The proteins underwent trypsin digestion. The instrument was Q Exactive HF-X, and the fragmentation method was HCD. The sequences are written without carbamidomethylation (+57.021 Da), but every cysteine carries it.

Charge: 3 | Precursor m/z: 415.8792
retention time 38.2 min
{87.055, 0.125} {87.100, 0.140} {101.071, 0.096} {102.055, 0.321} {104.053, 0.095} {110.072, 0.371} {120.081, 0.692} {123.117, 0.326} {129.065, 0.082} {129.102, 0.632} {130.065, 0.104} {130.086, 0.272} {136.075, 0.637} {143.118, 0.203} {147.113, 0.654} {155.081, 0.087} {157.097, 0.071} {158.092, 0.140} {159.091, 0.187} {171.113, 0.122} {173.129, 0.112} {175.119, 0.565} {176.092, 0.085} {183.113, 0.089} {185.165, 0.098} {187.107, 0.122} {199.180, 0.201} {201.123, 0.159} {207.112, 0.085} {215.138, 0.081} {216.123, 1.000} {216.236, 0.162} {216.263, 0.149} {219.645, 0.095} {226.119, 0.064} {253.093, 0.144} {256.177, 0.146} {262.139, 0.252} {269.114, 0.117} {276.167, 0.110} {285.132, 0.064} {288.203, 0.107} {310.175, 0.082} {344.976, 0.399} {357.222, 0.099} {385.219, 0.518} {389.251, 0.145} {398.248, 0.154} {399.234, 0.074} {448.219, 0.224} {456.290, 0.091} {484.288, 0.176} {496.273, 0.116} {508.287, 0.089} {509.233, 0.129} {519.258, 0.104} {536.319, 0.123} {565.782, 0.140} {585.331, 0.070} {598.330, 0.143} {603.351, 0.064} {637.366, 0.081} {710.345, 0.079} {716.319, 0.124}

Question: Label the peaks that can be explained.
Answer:
147.113 → y1
262.139 → y2
448.219 → y3
519.258 → y4
256.177 → b2
385.219 → b3
484.288 → b4
598.330 → b5
129.102 → y1-H2O
130.086 → y1-NH3
120.081 → b2-NH3++
710.345 → b6-NH3
357.222 → a3
456.290 → a4
87.055 → imm(N)
102.055 → imm(E)
159.091 → imm(W)

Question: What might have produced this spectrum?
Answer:
1) RVEVNEAWDK | 99%

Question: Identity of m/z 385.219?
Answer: m/z 385.219, ion b3, the first 3 residues (RVE), charge 1+.

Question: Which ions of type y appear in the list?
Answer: y1, y2, y3 and y4.